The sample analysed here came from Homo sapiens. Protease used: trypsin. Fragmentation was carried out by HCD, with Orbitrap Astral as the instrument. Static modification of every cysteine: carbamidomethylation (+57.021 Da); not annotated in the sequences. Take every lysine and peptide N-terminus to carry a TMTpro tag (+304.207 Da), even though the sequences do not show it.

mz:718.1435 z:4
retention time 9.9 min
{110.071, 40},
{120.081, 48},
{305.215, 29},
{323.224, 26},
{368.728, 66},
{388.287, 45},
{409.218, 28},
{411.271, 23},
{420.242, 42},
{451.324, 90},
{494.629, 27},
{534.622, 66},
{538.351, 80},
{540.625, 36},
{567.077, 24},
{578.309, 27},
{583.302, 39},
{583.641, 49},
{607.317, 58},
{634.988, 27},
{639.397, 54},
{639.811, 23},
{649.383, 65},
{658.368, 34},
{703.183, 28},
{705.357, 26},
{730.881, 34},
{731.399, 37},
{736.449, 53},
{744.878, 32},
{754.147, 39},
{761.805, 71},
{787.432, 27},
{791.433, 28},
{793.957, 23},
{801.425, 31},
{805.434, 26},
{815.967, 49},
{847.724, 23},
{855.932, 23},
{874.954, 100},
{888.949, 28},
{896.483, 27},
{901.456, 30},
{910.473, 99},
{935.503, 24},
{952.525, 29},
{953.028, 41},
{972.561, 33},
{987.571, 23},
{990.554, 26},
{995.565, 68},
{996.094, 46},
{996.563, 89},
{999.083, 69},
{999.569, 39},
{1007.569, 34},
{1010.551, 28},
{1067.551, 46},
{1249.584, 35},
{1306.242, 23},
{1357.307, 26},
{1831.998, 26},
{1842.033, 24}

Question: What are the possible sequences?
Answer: DMASFHERPIIFALSNPTSK
Probability correct: 0.99
Next best: none

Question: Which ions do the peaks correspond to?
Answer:
874.95: b12 2+
910.47: b13 2+
538.35: y2
368.73: y4 2+
534.62: b11 3+
607.32: b13 3+
639.40: y3
736.45: y4
583.64: b12 3+
120.08: immonium F
1067.55: b16 2+
420.24: b1
110.07: immonium H
1007.57: y15 2+
744.88: b10 2+
801.43: b11 2+
305.22: cleaved tag
639.81: b8 2+

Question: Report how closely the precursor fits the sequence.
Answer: Calc. m/z 718.1436, error -0.2 ppm.

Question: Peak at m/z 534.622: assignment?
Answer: That's b11 3+ at m/z 534.622, in other words the first 11 residues (DMASFHERPII), charge 3+.

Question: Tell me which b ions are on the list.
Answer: b1, b8, b10, b11, b12, b13 and b16.

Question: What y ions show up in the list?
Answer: y2, y3, y4 and y15.